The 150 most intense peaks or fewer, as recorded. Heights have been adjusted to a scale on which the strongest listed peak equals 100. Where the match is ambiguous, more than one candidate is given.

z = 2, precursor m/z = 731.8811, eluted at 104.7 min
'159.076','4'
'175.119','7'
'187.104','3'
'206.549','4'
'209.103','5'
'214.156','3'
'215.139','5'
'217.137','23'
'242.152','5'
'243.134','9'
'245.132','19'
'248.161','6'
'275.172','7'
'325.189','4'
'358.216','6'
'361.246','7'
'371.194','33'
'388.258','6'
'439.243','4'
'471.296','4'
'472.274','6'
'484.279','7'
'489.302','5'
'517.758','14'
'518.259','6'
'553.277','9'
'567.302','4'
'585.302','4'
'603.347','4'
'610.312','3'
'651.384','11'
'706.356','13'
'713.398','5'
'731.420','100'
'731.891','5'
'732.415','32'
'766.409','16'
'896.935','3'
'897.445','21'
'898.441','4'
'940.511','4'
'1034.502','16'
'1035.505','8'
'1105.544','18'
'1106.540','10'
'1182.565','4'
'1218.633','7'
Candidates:
  MLIAHMDTVYLR (very high, 99%)
Mods: none
Molecular formula: C65H107N17O17S2
Explained intensity: 40%
Cleavages seen: 7 of 11
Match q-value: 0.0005
Neutral mass: 1461.748 Da
Order taken from the database: M1-L2, T8-L11
Matched peaks: 217.137 a2 | 897.445 y7 | 245.132 b2 | 1105.544 y9 | 1034.502 y8 | 766.409 y6 | 517.758 y8++ | 651.384 y5 | 1106.540 y9 isotope | 553.277 y9++ | 1035.505 y8 isotope | 1218.633 y10 | 175.119 y1 | 518.259 y8++ isotope | 358.216 b3 | 209.103 AH internal | 898.441 y7 isotope

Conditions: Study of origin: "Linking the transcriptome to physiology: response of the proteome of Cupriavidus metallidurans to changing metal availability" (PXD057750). Organism: Cupriavidus metallidurans CH34. Recorded for this sample: medium: Tris-buffered mineral salt medium with sodium gluconate. The digesting enzyme was trypsin. The fragmentation method was HCD, and the measurements were made on Orbitrap Exploris 480.